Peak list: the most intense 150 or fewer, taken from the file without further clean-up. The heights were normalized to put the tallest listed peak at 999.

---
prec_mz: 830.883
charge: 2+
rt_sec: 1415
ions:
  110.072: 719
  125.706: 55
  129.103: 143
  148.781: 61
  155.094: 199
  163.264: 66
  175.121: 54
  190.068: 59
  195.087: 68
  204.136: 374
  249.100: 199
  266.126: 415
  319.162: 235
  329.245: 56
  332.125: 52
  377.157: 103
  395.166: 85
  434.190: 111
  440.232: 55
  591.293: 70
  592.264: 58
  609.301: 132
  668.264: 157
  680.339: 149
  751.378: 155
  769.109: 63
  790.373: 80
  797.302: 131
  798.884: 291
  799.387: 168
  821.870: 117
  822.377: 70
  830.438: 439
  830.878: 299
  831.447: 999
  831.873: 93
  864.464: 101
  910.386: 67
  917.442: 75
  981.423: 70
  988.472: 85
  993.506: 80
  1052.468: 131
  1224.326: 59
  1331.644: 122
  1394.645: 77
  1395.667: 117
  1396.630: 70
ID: HQETLAAIESM[Oxidation]DN[Deamidated]GK (99%)
Mods: oxidation on M11 and deamidation on N13
Share of listed intensity explained: 61%
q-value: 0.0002
Protein match: Aldehyde dehydrogenase 5, mitochondrial (ALD5, P40047)
Protein positions: 120-134
Taxon: Saccharomyces cerevisiae
Stretches of unproven order: H1-Q2, T4-L5, S10-M11, G14-K15
Explained peaks:
m/z 110.072: imm. H
m/z 129.103: y1-H2O
m/z 204.136: y2
m/z 249.100: b2-NH3
m/z 266.126: b2
m/z 319.162: y3
m/z 377.157: b3-H2O
m/z 395.166: b3
m/z 434.190: y4
m/z 591.293: b5-H2O
m/z 609.301: b5
m/z 668.264: y6
m/z 680.339: b6
m/z 751.378: b7
m/z 797.302: y7
m/z 798.884: prec-CH4SO++
m/z 799.387: prec-CH4SO++ M+1
m/z 821.870: prec-H2O++
m/z 822.377: prec-H2O++ M+1
m/z 830.878: prec++
m/z 864.464: b8
m/z 910.386: y8
m/z 981.423: y9
m/z 993.506: b9
m/z 1052.468: y10
m/z 1331.644: y13-CH4SO

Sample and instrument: Organism of origin: Saccharomyces cerevisiae. The study screens AMPylated (and phosphorylated) proteins in yeast mitochondria from wild-type cells and cells lacking the SelO-family AMPylase Fmp40. Percoll-purified mitochondria from both strains were analysed label-free, alongside Trx3-myc pull-downs from both backgrounds. A role for Atp16 serine 29 modification in ATP synthase coupling was then tested with point mutants. Cleaved with trypsin. Fragmentation was carried out by HCD.